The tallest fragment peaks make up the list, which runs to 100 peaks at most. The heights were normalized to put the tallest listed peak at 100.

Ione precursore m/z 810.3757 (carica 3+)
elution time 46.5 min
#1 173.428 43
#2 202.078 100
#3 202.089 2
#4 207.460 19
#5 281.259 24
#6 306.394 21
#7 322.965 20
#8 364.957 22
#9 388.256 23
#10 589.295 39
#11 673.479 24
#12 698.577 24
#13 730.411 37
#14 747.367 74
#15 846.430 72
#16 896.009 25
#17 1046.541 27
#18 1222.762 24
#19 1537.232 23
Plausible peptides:
1) SASEM[Oxidation]VLADDNFSSIVSAVEEGR 60%
Matched peaks:
y5: 589.295
y7: 747.367
y8: 846.430
y10: 1046.541

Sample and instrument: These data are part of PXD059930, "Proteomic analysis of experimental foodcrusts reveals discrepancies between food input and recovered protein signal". Proteolysis: trypsin. Fragmentation by HCD; spectra measured on Orbitrap Fusion.